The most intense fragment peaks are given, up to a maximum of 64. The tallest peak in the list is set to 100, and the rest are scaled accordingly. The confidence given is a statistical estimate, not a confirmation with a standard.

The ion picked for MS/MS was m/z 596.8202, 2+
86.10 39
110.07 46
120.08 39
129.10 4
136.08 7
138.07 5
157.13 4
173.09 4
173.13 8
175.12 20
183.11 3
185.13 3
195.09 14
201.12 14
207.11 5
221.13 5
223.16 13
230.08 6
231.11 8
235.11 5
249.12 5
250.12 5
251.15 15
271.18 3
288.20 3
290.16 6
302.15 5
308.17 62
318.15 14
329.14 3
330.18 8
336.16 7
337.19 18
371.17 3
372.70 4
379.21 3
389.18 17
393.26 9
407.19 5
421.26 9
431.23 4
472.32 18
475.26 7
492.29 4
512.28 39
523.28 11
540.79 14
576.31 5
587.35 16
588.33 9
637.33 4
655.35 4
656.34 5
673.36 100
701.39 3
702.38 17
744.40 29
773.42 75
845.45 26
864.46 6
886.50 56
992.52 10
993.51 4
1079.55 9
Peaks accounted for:
* 673.36 = y7
* 86.10 = immonium L/I
* 120.08 = immonium F
* 744.40 = y8
* 845.45 = y9
* 175.12 = y1
* 337.19 = y7^2+
* 201.12 = b2
* 318.15 = internal SFT-H2O
* 992.52 = y10
* 1079.55 = y11
* 173.13 = a2
* 330.18 = b3-H2O
* 475.26 = y5
* 336.16 = internal SFT
* 407.19 = internal SFTA
* 576.31 = y6
* 656.34 = y7-NH3
* 372.70 = y8^2+
* 655.35 = y7-H2O
* 431.23 = b4-H2O
* 183.11 = b2-H2O
Best match: ISFTAPTGTAAR - very high
Modifications: none
Molecular formula: C52H85N15O17
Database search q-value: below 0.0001
Taxon: Frankia alni
Order taken from the database: G8-A11
Likely interfering peptide: LGHLADDAILR, 2+, precursor 597.34. Ions: y2 288.20, b3 308.17, b4 421.26, y4 472.32, b5 492.29, y5 587.35, y6 702.38, y7 773.42, y8 886.50

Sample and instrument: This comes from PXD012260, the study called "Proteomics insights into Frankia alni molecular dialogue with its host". In terms of species, the sample is from Frankia alni ACN14a. Recorded for this sample: strain: ACN14a. Protein digestion was performed with trypsin. For these measurements the instrument was Q Exactive.